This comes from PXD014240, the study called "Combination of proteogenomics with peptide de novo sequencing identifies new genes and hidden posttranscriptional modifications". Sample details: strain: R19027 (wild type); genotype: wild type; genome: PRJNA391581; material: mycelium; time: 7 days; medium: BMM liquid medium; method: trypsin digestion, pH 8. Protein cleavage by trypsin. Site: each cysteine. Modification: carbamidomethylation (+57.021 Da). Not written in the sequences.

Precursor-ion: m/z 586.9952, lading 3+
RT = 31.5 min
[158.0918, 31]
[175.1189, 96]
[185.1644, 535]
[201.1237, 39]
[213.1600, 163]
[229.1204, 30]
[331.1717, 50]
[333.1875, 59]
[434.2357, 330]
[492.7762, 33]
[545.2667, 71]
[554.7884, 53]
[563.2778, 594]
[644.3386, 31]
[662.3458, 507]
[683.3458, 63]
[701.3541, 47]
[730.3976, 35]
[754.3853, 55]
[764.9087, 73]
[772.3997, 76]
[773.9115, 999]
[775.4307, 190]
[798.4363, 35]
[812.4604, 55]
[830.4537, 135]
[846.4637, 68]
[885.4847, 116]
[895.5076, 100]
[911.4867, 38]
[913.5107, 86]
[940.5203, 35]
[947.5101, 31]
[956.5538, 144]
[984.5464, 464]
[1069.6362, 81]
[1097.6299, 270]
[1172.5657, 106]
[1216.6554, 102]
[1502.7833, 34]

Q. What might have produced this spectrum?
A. VISSRPTATALVETSAR
Confidence in the match: very strong

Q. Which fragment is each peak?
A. y15++ 773.91 | y5+ 563.28 | a2+ 185.16 | y6+ 662.35 | b10+ 984.55 | y4+ 434.24 | b11+ 1097.63 | y7+ 775.43 | b2+ 213.16 | a10+ 956.55 | y16++ 830.45 | y12+ 1216.66 | y1+ 175.12 | b9+ 913.51 | a11+ 1069.64 | y15-H2O++ 764.91 | y5-H2O+ 545.27 | y8+ 846.46 | y3+ 333.19 | b8+ 812.46 | SSR internal 331.17 | IS internal 201.12 | y14++ 730.40 | b10++ 492.78 | y9+ 947.51 | y6-H2O+ 644.34 | y1-NH3+ 158.09 | VE internal 229.12

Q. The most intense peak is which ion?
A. The peak at m/z 773.9115 comes from y15++, that is, the last 15 residues (SSRPTATALVETSAR), charge 2+.

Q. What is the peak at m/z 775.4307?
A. The peak at m/z 775.4307 is assigned to y7+, which represents the last 7 residues (LVETSAR), charge 1+.